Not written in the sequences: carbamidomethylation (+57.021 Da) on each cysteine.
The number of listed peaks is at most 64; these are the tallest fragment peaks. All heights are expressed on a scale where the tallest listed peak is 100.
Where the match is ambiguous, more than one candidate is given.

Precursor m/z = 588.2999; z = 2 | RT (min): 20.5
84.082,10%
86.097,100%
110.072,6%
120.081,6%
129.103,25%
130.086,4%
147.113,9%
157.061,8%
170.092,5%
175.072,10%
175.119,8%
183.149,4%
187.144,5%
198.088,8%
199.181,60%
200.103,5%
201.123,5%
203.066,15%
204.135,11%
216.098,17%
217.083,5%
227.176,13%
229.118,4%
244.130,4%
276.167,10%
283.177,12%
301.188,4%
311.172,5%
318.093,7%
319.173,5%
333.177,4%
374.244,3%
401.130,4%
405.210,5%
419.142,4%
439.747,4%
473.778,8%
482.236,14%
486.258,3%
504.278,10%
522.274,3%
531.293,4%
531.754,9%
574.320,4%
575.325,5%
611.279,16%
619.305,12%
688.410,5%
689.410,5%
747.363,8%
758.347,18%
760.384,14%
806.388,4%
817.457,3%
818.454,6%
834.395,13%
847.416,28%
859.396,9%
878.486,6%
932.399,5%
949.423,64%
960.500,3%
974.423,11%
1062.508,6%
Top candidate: LLDSQDVETR
Confidence in the match: firm
Next best: none in contention
Modified residues: none; Explained intensity: 54%; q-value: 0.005; Protein match: CTP synthase (pyrG, Q7N836); Residues: 327-336; Residues the ladder does not order: none
Peak assignments: 86.097 is immonium L/I, 949.423 is y(8), 199.181 is a(2), 216.098 is int(SQ), 203.066 is int(DS), 227.176 is b(2), 834.395 is y(7), 619.305 is y(5), 276.167 is y(2), 504.278 is y(4), 175.072 is int(DS-CO), 531.754 is y(9)++, 175.119 is y(1), 198.088 is int(SQ-H2O), 747.363 is y(6), 1062.508 is y(9), 405.210 is y(3), 201.123 is int(LD-CO), 932.399 is y(8)-NH3, 229.118 is int(LD)

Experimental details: The specimen is from Photorhabdus laumondii. Protease used: trypsin. Instrument used: Q Exactive.